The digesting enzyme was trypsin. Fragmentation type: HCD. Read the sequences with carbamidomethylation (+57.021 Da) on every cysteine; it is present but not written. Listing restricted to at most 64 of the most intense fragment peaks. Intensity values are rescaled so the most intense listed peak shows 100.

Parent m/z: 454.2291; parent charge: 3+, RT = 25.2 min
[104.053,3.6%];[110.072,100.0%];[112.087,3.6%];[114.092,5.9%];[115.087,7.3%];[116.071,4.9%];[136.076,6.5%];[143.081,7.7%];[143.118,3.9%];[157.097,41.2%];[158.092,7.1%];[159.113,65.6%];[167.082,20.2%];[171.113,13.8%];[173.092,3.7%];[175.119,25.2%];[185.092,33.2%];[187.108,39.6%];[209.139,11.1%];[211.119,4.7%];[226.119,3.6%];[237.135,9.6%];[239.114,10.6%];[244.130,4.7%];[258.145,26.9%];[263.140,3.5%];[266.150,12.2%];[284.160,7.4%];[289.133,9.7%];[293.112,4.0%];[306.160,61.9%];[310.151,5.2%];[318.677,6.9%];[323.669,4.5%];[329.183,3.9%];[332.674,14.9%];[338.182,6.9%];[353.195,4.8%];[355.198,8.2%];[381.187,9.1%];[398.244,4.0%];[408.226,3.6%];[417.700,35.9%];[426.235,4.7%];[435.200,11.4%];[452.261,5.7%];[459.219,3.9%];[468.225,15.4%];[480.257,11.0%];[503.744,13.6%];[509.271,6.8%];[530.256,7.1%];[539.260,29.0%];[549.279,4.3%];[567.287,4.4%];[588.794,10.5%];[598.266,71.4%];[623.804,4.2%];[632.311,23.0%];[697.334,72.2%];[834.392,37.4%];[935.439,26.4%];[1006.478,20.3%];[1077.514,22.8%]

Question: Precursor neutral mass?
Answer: 1359.665 Da, the result of (m/z minus 1.00728) times 3.

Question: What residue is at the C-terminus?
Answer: R (arginine).

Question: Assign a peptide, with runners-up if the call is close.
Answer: PSVAATHVYEMR
Chance of being right: 99%

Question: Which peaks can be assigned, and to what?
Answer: Imm-M at 104.053, Imm-H at 110.072, Imm-R-NH3 at 112.087, internal AA-CO at 115.087, Imm-Y at 136.076, internal AA at 143.081, internal VA-CO at 143.118, a(2) at 157.097, y(1)-NH3 at 158.092, internal SV-CO at 159.113, b(2)-H2O at 167.082, internal VA at 171.113, internal AT at 173.092, y(1) at 175.119, b(2) at 185.092, internal SV at 187.108, internal HV-CO at 209.139, internal TH-CO at 211.119, internal AAT-H2O at 226.119, internal HV at 237.135, internal TH at 239.114, internal AAT at 244.130, internal SVA at 258.145, internal VY at 263.140, b(3)-H2O at 266.150, b(3) at 284.160, y(2)-NH3 at 289.133, internal YE at 293.112, y(2) at 306.160, internal ATH at 310.151, b(7)-H2O^2 at 323.669, internal SVAA at 329.183, b(7)^2 at 332.674, internal THV at 338.182, b(4) at 355.198, internal AATH at 381.187, b(5)-H2O at 408.226, y(6)^2 at 417.700, b(5) at 426.235, y(3) at 435.200, y(7)-H2O^2 at 459.219, y(7)^2 at 468.225, y(8)^2 at 503.744, b(6)-H2O at 509.271, y(9)-H2O^2 at 530.256, y(9)^2 at 539.260, y(10)^2 at 588.794, y(4) at 598.266, y(11)-NH3^2 at 623.804, y(11)^2 at 632.311, y(5) at 697.334, y(6) at 834.392, y(7) at 935.439, y(8) at 1006.478, y(9) at 1077.514

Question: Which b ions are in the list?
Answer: b2, b3, b4, b5 and b7.